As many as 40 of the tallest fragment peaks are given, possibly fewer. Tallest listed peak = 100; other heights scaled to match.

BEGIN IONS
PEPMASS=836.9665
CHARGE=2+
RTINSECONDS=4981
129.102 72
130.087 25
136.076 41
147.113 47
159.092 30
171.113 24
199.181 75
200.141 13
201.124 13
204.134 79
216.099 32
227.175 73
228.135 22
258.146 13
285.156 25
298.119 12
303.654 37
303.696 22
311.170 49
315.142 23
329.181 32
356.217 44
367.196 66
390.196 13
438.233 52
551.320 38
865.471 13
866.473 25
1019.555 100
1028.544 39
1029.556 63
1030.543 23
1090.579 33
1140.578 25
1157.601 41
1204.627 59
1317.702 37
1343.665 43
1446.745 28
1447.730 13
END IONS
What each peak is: y1 = 147.11, y7 = 865.47, y9 = 1019.56, y10 = 1090.58, y11 = 1204.63, y12 = 1317.70, y13 = 1446.75, b2 = 227.18, b3 = 356.22, y1-H2O = 129.10, y1-NH3 = 130.09, a2 = 199.18
Peptide matches:
1. LLELNAPGIIVQNEK plus a sodium ion in place of a proton (+21.982 Da), site not determined (prob. 90%)
Organism: Streptococcus mutans

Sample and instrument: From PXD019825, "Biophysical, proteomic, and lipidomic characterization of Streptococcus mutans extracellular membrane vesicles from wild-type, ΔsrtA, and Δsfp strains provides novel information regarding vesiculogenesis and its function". Species of origin: Streptococcus mutans serotype C. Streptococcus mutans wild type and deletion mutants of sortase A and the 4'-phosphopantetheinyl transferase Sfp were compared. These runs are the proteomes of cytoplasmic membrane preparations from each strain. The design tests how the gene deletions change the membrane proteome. Experimental condition: material: cytoplasmic membrane; medium: Terleckyj defined medium; genotype: wild type. The sample was digested using trypsin. Data were collected on Q Exactive HF.